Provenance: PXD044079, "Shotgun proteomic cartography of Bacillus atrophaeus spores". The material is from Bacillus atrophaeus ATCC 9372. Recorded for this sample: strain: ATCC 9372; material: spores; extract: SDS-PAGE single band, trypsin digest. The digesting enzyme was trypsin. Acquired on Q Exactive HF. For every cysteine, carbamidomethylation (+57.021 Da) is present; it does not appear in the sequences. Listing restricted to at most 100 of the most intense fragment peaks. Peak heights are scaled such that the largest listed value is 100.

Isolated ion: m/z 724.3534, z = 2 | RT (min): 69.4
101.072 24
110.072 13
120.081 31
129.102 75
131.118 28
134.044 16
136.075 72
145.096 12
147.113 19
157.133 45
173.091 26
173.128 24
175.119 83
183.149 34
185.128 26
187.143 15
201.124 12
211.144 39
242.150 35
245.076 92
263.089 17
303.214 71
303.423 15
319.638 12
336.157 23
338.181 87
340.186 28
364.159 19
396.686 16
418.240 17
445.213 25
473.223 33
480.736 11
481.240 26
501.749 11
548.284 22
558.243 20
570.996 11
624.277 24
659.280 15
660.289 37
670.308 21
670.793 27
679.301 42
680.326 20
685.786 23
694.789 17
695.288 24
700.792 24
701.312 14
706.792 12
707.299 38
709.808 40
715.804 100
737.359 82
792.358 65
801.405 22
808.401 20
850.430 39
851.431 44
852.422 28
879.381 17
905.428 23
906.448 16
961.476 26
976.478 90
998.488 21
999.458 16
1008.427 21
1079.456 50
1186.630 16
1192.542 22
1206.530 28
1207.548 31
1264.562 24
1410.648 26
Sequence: LQTEAISFHMDR
Confidence: 99%
Lower-ranked matches: -
Modified residues: none | Chemical formula: C62H98N18O20S | Calculated mass: 1446.6925 Da | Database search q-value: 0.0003 | Precursor neutral mass: 1446.692 Da | Residues the ladder does not order: L1-Q2, T3-E4, S7-F8, H9-D11
Marked peaks:
* 175.119 = y1
* 558.243 = y4
* 792.358 = y6
* 905.428 = y7
* 976.478 = y8
* 242.150 = b2
* 101.072 = immonium Q
* 110.072 = immonium H
* 120.081 = immonium F
Looks chimeric with: KTAENDGYEAIQLGFDDKR, 3+, precursor 724.02. Ions: y2 303.214, y3 418.240, y6 737.359, b8 879.381, b9 1008.427, b11 1192.542